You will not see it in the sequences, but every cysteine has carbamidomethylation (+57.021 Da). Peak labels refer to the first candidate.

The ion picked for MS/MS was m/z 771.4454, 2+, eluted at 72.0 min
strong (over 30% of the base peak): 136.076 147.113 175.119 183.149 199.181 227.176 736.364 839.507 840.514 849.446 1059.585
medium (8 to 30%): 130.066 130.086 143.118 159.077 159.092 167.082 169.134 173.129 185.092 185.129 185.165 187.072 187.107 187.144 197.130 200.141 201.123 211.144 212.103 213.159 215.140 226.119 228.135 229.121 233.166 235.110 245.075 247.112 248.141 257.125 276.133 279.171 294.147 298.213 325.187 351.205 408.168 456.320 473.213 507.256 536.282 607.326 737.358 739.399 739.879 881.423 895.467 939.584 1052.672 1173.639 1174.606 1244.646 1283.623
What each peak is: 130.086 is y1-NH3 | 147.113 is y1 | 199.181 is a2 | 200.141 is y2-H2O | 201.123 is y2-NH3 | 227.176 is b2 | 257.125 is internal-AAN | 276.133 is internal-AFG | 298.213 is b3 | 325.187 is internal-NPI | 536.282 is y5 | 607.326 is y6 | 736.364 is y7 | 849.446 is y8 | 1059.585 is y10 | 1173.639 is y11
Putative IDs:
1. LLAANPILEAFGNAK - 0.99
Mods: none
Error: +9.7 ppm
Backbone bonds with an ion: 9 of 14
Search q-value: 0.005
Neutral mass: 1540.876 Da
Residues the ladder does not order: P6-I7, F11-A14

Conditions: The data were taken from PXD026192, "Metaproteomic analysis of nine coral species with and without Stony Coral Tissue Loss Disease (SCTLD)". Sample details: organism: Diploria labyrinthiformis; material: coral nubbin (tissue with skeleton). Proteins were cut into peptides with trypsin. Which instrument? Orbitrap Fusion Lumos.